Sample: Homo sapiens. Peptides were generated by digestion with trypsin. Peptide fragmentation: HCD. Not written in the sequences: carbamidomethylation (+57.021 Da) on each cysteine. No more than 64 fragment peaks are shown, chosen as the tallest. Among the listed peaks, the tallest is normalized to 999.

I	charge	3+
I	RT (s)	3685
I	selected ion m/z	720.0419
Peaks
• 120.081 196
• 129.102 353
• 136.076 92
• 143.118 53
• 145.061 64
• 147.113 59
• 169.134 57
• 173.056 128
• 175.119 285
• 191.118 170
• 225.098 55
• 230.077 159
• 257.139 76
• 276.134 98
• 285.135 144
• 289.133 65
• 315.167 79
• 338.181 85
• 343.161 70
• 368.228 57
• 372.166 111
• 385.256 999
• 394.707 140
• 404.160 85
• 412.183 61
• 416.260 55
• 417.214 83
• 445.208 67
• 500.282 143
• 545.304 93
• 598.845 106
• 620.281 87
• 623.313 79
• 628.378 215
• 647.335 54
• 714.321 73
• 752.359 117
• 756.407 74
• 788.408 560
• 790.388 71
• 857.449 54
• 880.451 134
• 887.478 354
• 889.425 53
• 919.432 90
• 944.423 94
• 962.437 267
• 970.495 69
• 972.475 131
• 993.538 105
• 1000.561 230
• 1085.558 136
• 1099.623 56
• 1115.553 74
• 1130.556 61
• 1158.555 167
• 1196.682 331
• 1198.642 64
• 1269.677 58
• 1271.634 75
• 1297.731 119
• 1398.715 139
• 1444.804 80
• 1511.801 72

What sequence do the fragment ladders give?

The precursor ion (m/z 720.0419, charge 3+) has a neutral mass of 2157.104 Da.

y-ion series, C-terminus onward, starting at 19.018 (water plus a proton):
y1 175.119: +156.101 = R
y3 385.256: +210.137 = a gap consistent with L/I + P
y4 500.282: +115.026 = D
y5 628.378: +128.096 = K
y6 788.408: +160.030 = C(+57.02)
y7 887.478: +99.070 = V
y8 1000.561: +113.083 = L/I
y9 1099.623: +99.062 = V
y10 1196.682: +97.059 = P
y11 1297.731: +101.049 = T
y12 1444.804: +147.073 = F
Final y -> MH+: 713.31 = a gap, left open

We read the b series from the N-terminus, starting from a proton (1.007):
b(n) 173.056: +172.049 = a gap consistent with D + G
b(n) 230.077: +57.021 = G
b(n) 343.161: +113.084 = L/I
b(n) 714.321: +371.160 = a gap, left open
b(n) 962.437: +248.116 = a gap consistent with F + T
b(n) 1158.555: +196.118 = a gap consistent with P + V
b(n) 1271.634: +113.079 = L/I

Reading, N- to C-terminus: (172.049 Da)GL(371.160 Da)FTPVLVCKD(210.137 Da)R (unresolved stretches are given as masses). L stands for leucine or isoleucine, which have the same mass.

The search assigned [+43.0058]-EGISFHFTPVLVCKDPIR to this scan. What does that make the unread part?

Gap 172.049 -> [+43.0058]-E (172.048)
Gap 371.160 -> SFH (371.159)
Gap 210.137 -> PI (210.137)
Calculated mass 2157.104 Da; observed 2157.104 Da.

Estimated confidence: confident
Annotated peaks: 120.081 imm(F), 145.061 a(1), 173.056 b(1), 175.119 y(1), 230.077 b(2), 257.139 internal-FH-CO, 285.135 internal-FH, 289.133 internal-CK, 315.167 a(3), 343.161 b(3), 368.228 y(3)-NH3, 372.166 internal-SFH, 385.256 y(3), 394.707 y(6) 2+, 404.160 internal-CKD, 412.183 b(4)-H2O, 500.282 y(4), 598.845 y(10) 2+, 628.378 y(5), 714.321 b(6), 788.408 y(6), 887.478 y(7), 944.423 b(8)-H2O, 962.437 b(8), 993.538 y(17) 2+, 1000.561 y(8), 1099.623 y(9), 1130.556 a(10), 1158.555 b(10), 1196.682 y(10), 1271.634 b(11), 1297.731 y(11), 1444.804 y(12)